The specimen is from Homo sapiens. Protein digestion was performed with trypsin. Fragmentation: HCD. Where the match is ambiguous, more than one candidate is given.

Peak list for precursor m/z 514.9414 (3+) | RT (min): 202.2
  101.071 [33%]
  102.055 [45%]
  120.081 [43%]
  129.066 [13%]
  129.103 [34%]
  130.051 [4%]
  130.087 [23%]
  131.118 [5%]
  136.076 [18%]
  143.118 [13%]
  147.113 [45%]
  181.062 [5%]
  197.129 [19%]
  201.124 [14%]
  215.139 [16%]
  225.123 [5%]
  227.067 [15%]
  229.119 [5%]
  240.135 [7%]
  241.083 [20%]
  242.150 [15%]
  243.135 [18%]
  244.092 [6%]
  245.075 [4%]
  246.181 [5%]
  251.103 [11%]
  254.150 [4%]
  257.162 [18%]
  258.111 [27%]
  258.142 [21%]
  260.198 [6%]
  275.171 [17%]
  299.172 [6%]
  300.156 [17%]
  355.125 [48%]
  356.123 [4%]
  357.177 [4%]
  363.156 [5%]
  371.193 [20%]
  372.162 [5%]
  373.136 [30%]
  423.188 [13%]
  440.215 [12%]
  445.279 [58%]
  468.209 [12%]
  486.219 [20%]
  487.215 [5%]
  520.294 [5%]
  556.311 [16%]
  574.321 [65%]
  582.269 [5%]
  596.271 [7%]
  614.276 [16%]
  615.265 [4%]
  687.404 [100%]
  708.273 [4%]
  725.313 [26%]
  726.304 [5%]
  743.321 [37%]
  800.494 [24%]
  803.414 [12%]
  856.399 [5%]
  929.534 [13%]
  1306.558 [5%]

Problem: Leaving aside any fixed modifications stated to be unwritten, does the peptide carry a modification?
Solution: Modifications to report: none.

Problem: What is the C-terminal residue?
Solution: Lysine (K).

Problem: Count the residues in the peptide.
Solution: The peptide is 13 residues long.

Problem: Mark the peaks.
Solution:
147.11  y1 +K
275.17  y2 +Q
445.28  y4 +GL
574.32  y5 +E
687.40  y6 +L
800.49  y7 +I
929.53  y8 +E
245.08  b2 +ED
373.14  b3 +Q
486.22  b4 +I
614.28  b5 +Q
743.32  b6 +E
856.40  b7 +I
129.10  y1-H2O
130.09  y1-NH3
257.16  y2-H2O
258.14  y2-NH3
556.31  y5-H2O
520.29  y9-H2O 2+
227.07  b2-H2O
355.13  b3-H2O
468.21  b4-H2O
596.27  b5-H2O
725.31  b6-H2O
726.30  b6-NH3
102.06  a1
215.14  int(EI-CO)
225.12  int(EI-H2O)
242.15  int(QI)
243.14  int(EI)
244.09  int(DQ)
299.17  int(GLQ)
300.16  int(LEG)
357.18  int(DQI)
371.19  int(IQE)
101.07  imm Q

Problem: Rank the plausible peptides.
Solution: EDQIQEILEGLQK
How sure: 0.99
Alternatives: none

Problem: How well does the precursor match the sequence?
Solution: The theoretical m/z is 514.9385, which gives an error of +5.6 ppm.

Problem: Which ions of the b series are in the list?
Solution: b2, b3, b4, b5, b6 and b7.

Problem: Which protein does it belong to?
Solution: Zinc finger protein 292 (ZNF292, O60281), residues 1834 to 1846.

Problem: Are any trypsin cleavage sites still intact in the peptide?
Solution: None.